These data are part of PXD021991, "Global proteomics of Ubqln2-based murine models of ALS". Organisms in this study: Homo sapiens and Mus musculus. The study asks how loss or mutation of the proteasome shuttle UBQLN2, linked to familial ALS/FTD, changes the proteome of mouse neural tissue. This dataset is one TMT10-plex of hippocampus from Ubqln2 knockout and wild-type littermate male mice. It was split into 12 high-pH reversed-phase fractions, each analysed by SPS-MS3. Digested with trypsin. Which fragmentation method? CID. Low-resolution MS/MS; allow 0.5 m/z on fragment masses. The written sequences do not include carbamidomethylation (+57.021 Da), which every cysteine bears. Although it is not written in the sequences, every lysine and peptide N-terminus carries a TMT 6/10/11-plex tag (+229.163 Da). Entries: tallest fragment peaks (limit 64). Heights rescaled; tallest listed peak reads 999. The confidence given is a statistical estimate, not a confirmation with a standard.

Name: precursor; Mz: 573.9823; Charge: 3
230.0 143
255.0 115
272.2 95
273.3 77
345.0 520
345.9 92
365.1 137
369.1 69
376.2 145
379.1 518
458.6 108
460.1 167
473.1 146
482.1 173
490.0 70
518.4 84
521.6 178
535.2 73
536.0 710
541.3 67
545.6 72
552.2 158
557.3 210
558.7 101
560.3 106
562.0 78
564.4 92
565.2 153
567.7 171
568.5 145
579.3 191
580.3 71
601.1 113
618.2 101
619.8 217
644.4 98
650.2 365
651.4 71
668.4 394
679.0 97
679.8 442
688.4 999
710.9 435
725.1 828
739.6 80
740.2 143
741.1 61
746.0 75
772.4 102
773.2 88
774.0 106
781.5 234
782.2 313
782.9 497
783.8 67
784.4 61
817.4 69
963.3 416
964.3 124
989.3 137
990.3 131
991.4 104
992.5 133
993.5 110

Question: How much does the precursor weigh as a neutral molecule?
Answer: The neutral mass is 1718.925 Da, from (m/z − 1.00728) × 3.

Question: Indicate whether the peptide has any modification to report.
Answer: None to report.

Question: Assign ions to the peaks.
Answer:
* 482.1 = y4
* 579.3 = y5 +P
* 650.2 = y6 +A
* 963.3 = y9 +PSE
* 560.3 = y10 2+ +R
* 688.4 = y12 2+ +QQ
* 345.0 = b1 +D
* 473.1 = b2 +Q
* 601.1 = b3 +Q
* 379.1 = b4 2+ +R
* 536.0 = b7 2+ +PSE
* 619.8 = b9 2+ +AP
* 668.4 = b10 2+ +P
* 725.1 = b11 2+ +I
* 740.2 = b4-NH3
* 580.3 = y5 isotope
* 651.4 = y6 isotope
* 741.1 = b4-NH3 isotope
* 964.3 = y9 isotope

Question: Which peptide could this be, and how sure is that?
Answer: DQQRPSEAPPIPR, probability 99%